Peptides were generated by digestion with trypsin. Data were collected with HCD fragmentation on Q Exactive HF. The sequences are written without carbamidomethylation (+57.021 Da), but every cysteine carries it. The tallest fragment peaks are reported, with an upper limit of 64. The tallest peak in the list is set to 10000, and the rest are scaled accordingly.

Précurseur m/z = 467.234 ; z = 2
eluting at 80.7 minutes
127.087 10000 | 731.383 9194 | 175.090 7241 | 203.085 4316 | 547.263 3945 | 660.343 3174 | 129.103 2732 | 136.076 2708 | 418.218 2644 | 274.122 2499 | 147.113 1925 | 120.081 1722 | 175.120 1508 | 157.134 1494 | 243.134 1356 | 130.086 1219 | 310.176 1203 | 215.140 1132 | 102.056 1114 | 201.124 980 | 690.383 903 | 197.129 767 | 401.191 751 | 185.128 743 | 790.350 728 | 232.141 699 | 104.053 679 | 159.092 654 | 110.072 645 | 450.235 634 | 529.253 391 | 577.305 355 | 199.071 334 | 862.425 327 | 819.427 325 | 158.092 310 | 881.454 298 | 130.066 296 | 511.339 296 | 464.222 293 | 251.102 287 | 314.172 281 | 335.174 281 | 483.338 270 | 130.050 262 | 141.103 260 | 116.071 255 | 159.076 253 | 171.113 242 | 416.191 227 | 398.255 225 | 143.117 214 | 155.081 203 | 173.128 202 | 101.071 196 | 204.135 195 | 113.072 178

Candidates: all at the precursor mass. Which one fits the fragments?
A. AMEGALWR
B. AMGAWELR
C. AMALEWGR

C; AMALEWGR. Matching the b and y ions to the spectrum gives 4 for A, 4 for B and 9 for C.

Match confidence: 99%
Labelled peaks:
102.056  imm. E
104.053  imm. M
157.134  int. AL-CO
158.092  y1-NH3
159.092  imm. W
175.090  a2
175.120  y1
185.128  int. AL
203.085  b2
215.140  int. LE-CO
232.141  y2
243.134  int. LE
274.122  b3
314.172  int. ALE
401.191  y3-NH3
418.218  y3
529.253  y4-H2O
547.263  y4
660.343  y5
731.383  y6
862.425  y7